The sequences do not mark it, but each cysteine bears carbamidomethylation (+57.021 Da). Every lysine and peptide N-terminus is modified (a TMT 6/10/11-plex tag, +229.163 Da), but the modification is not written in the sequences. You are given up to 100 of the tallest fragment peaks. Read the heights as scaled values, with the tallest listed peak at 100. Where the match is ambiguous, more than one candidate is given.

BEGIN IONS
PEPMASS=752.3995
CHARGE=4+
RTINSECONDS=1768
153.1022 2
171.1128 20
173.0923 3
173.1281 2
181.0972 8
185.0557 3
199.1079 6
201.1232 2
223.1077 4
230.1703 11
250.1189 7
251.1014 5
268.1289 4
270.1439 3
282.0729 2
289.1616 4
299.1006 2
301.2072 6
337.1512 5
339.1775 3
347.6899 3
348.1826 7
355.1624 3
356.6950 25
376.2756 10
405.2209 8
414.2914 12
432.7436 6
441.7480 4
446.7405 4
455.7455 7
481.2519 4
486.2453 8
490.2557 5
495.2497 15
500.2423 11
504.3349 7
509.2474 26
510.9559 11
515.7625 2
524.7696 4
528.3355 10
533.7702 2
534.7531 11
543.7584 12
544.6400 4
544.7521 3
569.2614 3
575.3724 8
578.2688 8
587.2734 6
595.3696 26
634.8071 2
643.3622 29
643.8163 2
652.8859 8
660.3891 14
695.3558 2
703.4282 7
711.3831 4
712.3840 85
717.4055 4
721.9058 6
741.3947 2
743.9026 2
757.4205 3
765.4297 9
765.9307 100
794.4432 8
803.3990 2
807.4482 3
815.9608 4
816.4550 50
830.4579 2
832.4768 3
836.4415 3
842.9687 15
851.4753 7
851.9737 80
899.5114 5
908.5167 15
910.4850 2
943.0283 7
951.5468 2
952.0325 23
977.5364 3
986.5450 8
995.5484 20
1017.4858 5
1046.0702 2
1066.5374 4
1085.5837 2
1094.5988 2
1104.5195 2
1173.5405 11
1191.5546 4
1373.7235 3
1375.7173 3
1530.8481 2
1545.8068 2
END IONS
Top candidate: AINDCP(ox)TSSLATPEDKEQAQK [0.90]
Modified residues: oxidation on P6
Formula: C118[13C]12H215N30[15N]3O45S
Calculated monoisotopic mass: 3005.5584 Da
Precursor error: +3.5 ppm
Matched intensity: 58%
Bond coverage: 20 of 20
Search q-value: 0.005
Precursor neutral mass: 3005.569 Da
Identified fragments: 376.28: y1, 504.33: y2, 575.37: y3, 703.43: y4, 832.48: y5, 595.37: y6^2, 652.89: y7^2, 717.41: y8^2, 1530.85: y9, 765.93: y9^2, 510.96: y9^3, 816.46: y10^2, 544.64: y10^3, 851.97: y11^2, 908.52: y12^2, 952.03: y13^2, 995.55: y14^2, 1046.07: y15^2, 301.21: b1, 414.29: b2, 528.34: b3, 643.36: b4, 803.40: b5, 1017.49: b7, 1104.52: b8, 1191.55: b9, 757.42: y9-17^2, 807.45: y10-18^2, 842.97: y11-18^2, 899.51: y12-18^2, 943.03: y13-18^2, 986.55: y14-18^2, 1173.54: b9-18, 171.11: internal TP-28, 173.09: internal AT, 173.13: internal SL-28, 181.10: internal TP-18, 199.11: internal TP, 201.12: internal SL, 270.14: internal ATP, 230.17: intact tag

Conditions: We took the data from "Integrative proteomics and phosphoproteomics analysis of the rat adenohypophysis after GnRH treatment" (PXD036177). Organism(s): Rattus norvegicus. Recorded for this sample: material: adenohypophysis; multiplexed conditions: negative control and GnRH (gonadorelin) treated. Proteolysis: trypsin. Fragmentation by HCD; spectra measured on Q Exactive HF.